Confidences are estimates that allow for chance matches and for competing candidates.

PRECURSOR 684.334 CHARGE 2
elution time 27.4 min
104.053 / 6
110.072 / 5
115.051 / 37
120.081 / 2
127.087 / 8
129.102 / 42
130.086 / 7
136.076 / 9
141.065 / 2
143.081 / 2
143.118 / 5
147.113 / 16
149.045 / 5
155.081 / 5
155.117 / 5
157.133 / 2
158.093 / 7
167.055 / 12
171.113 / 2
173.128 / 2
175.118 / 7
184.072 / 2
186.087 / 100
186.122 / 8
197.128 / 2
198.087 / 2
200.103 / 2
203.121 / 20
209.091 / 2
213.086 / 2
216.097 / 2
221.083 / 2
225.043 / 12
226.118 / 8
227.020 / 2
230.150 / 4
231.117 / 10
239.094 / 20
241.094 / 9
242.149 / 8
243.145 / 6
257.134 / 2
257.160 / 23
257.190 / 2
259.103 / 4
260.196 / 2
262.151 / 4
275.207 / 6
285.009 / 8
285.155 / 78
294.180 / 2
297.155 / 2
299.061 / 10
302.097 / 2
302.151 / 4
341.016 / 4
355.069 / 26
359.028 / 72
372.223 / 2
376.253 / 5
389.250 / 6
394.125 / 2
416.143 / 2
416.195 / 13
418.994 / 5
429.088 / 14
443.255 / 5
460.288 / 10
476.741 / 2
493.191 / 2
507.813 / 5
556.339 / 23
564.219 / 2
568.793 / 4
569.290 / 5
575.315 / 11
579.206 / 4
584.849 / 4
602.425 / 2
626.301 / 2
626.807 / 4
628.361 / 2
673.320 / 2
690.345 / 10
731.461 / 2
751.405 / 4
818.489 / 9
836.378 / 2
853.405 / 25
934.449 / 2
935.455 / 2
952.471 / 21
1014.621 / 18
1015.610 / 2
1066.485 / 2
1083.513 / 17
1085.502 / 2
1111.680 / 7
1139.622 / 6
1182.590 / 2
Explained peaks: 147.113: y_1; 275.207: y_2; 389.250: y_3; 460.288: y_4; 575.315: y_5; 690.345: y_6; 853.405: y_7; 952.471: y_8; 476.741: y_8^2; 1083.513: y_9; 1182.590: y_10; 115.051: b_1; 186.087: b_2; 285.155: b_3; 416.195: b_4; 129.102: y_1-18; 130.086: y_1-17; 372.223: y_3-17; 673.320: y_6-17; 836.378: y_7-17; 935.455: y_8-17; 1066.485: y_9-17; 158.093: a_2; 257.160: a_3; 143.118: int. AV-28; 171.113: int. AV; 203.121: int. VM-28; 231.117: int. VM; 243.145: int. NK; 302.097: int. DDA; 302.151: int. AVM; 394.125: int. YDD; 416.143: int. DDAN; 493.191: int. VYDD; 104.053: Imm-M; 136.076: Imm-Y
Suggested sequence: [Carbamyl]-AAVMVYDDANKK
Conf.: 99%
Other contenders: none close
Chemical formula: C58H94N16O20S | Calculated monoisotopic mass: 1366.6551 Da | Matched intensity: 55% | Bond coverage: 11 of 11 | From protein: Protein enabled homolog (ENAH, Q8N8S7) | Location: 11-22 | Stretches of unproven order: none

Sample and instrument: Organism of origin: Homo sapiens. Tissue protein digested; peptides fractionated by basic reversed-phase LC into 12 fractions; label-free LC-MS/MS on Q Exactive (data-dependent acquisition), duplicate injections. Conditions of this sample: material: lung tissue; clinical group: lung squamous cell carcinoma tumor; method: label-free LC-MS/MS, Q Exactive, basic reversed-phase fractionation; fraction: bRPLC fraction 04. Proteolysis was carried out with trypsin. Fragmentation was carried out by HCD.